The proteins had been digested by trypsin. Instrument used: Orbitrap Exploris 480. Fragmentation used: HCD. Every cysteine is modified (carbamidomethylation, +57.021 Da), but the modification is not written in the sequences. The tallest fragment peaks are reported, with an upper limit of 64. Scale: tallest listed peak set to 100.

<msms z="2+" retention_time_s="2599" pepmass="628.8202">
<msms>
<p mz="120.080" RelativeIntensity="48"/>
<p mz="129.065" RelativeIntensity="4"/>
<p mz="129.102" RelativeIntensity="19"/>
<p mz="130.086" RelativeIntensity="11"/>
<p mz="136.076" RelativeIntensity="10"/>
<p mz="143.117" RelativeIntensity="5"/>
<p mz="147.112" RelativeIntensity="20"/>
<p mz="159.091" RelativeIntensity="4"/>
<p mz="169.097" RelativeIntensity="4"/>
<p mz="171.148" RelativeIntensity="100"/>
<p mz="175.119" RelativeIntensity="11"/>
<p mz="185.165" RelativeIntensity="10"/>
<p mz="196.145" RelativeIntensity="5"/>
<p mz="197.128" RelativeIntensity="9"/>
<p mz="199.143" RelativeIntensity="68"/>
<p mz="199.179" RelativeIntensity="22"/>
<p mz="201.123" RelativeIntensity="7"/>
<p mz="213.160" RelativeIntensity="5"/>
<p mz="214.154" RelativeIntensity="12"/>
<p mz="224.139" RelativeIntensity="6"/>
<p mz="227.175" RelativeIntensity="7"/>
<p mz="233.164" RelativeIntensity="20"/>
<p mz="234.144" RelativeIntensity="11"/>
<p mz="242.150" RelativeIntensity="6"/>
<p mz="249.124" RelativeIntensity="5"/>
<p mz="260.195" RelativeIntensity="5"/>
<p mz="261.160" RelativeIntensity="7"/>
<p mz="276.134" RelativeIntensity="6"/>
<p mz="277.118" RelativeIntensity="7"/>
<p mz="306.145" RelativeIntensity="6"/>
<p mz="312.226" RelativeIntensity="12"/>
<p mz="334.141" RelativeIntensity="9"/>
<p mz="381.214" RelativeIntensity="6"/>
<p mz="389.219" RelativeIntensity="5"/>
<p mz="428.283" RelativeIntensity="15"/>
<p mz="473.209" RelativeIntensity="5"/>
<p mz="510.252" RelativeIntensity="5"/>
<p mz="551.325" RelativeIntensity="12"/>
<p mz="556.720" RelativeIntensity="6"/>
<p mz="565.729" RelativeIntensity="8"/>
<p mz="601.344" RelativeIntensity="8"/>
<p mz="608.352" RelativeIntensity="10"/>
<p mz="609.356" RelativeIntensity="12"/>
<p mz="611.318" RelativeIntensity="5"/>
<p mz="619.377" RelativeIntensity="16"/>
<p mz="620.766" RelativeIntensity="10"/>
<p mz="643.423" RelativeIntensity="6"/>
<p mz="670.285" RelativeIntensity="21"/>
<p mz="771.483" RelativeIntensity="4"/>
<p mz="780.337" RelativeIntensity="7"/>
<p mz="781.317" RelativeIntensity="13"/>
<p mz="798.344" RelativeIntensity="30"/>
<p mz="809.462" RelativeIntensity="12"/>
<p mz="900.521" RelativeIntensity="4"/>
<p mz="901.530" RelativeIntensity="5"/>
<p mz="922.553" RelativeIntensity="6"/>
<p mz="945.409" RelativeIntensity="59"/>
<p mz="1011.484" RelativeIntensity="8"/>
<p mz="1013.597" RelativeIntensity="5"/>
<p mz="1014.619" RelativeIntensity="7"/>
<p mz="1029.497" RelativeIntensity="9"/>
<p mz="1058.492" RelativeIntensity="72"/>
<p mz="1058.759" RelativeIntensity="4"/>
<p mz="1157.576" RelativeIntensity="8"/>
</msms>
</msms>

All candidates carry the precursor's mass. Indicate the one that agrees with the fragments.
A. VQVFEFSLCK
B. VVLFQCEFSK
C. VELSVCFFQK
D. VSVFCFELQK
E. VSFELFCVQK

Answer: B
The matched b and y ions number 3 for A, 11 for B, 2 for C, 2 for D and 2 for E.

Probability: 99%
Peak labels:
mz,ion
120.080,imm F
129.102,y1-H2O
130.086,y1-NH3
147.112,y1
171.148,a2
185.165,internal VL-CO
199.143,b2
213.160,internal VL
233.164,internal LF-CO
234.144,y2
249.124,internal EF-CO
261.160,internal LF
276.134,internal FQ
277.118,internal EF
312.226,b3
381.214,y3
389.219,internal LFQ
473.209,y7++
510.252,y4
670.285,y5
780.337,y6-H2O
781.317,y6-NH3
798.344,y6
945.409,y7
1058.492,y8